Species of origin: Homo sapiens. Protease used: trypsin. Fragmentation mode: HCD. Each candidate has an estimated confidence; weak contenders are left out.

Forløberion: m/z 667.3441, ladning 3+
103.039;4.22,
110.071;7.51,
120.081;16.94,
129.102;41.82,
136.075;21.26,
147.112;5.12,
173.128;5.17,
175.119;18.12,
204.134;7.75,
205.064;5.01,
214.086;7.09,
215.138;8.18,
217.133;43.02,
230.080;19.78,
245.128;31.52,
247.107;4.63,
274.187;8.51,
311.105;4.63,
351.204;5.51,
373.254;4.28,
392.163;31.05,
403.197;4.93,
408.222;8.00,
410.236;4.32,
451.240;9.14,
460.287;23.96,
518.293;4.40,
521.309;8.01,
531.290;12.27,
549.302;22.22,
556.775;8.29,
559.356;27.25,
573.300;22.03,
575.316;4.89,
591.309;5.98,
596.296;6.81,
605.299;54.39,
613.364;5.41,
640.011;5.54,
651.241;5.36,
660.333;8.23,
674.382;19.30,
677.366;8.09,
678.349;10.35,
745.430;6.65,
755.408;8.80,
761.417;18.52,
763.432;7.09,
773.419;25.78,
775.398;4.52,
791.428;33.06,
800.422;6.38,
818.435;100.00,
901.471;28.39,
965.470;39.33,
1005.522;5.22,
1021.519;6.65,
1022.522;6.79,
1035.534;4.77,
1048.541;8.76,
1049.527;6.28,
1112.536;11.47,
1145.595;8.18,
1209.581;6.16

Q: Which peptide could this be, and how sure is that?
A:
  ELKGYSIPFM[Oxidation]GSDVSVVR (0.99)

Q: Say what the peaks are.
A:
120.08: F immonium
136.08: Y immonium
175.12: y1
205.06: M[Oxidation]G internal
215.14: a2
217.13: PF-CO internal
245.13: PF internal
274.19: y2
373.25: y3
392.16: PFM[Oxidation] internal
410.24: b4-H2O
460.29: y4
556.78: y10++
559.36: y5
573.30: b5-H2O
591.31: b5
596.30: y11-H2O++
605.30: y11++
651.24: PFM[Oxidation]GSD internal
660.33: b6-H2O
674.38: y6
678.35: b6
761.42: y7
763.43: a7
773.42: b7-H2O
791.43: b7
800.42: y8-H2O
818.44: y8
901.47: y9-CH4SO
965.47: y9
1048.54: y10-CH4SO
1112.54: y10
1145.60: y11-CH4SO
1209.58: y11

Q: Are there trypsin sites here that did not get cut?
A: Missed after K3; count 1.

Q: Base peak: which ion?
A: The ion at m/z 818.435 is y8, corresponding to the last 8 residues (GSDVSVVR), charge 1+.

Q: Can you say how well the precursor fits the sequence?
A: The theoretical m/z is 667.3434, which gives an error of +1.0 ppm.

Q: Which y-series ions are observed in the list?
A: y1, y2, y3, y4, y5, y6, y7, y8, y9, y10 and y11.